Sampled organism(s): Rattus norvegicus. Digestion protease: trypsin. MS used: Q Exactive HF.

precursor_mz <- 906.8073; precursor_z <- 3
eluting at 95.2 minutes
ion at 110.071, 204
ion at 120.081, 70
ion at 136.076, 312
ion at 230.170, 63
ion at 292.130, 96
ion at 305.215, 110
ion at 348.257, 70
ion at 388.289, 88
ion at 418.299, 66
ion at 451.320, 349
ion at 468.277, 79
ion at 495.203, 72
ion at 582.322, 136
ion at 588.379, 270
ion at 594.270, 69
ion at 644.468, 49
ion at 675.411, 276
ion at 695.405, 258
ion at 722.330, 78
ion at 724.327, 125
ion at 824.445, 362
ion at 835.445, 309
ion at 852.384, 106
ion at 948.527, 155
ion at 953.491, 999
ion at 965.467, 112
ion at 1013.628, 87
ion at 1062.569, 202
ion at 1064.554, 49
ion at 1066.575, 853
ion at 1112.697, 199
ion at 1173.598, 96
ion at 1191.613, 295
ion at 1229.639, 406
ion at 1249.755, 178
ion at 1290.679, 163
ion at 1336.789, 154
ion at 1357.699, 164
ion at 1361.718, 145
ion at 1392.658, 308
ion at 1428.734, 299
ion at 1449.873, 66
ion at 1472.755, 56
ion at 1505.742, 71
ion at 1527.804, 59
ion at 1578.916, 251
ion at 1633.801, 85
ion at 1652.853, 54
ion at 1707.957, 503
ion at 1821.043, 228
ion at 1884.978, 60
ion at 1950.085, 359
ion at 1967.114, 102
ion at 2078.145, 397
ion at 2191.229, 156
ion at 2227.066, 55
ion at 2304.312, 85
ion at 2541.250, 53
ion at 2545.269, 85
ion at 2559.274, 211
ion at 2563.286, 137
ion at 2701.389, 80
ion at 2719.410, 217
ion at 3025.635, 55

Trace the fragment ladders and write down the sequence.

The 3+ precursor at m/z 906.8073 corresponds to a neutral mass of 2717.400 Da.

Series: y; read from: C-terminus; start: water plus a proton (19.018):
y1 451.320: +432.302 = K(+304.21)
y2 588.379: +137.059 = H
y3 675.411: +87.032 = S
y4 835.445: +160.034 = C(+57.02)
y5 948.527: +113.082 = L/I
y6 1062.569: +114.042 = N
y7 1191.613: +129.044 = E
y8 1290.679: +99.066 = V
y9 1361.718: +71.039 = A
y11 1652.853: +291.135 = possibly Q + Y
End of the y ladder to MH+: 1065.55 = an unresolved gap

With a proton (1.007) as the starting point, the b ladder from the N-terminus reads:
b1 468.277: +467.270 = Y with the terminal +304.21
b2 582.322: +114.045 = N
b3 695.405: +113.083 = L/I
b4 824.445: +129.040 = E
b5 953.491: +129.046 = E
b6 1066.575: +113.084 = L/I
b7 1229.639: +163.064 = Y
b8 1357.699: +128.060 = Q
b9 1428.734: +71.035 = A
b10 1527.804: +99.070 = V

The match is [TMTpro]-YNLEELYQAVENLC[Carbamidomethyl]SHK[TMTpro] (calculated mass 2717.398 Da). Telling L from I takes more than these masses.

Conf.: 99%
Assigned peaks: {"451.32": "y(1)", "588.38": "y(2)", "675.41": "y(3)", "835.45": "y(4)", "948.53": "y(5)", "1062.57": "y(6)", "1191.61": "y(7)", "1290.68": "y(8)", "1361.72": "y(9)", "1652.85": "y(11)", "468.28": "b(1)", "582.32": "b(2)", "695.41": "b(3)", "824.45": "b(4)", "953.49": "b(5)", "1066.58": "b(6)", "1229.64": "b(7)", "1357.70": "b(8)", "1428.73": "b(9)", "1527.80": "b(10)", "1173.60": "y(7)-H2O", "1472.76": "y(10)-NH3", "292.13": "internal YQ", "110.07": "Imm-H", "136.08": "Imm-Y", "305.22": "whole tag"}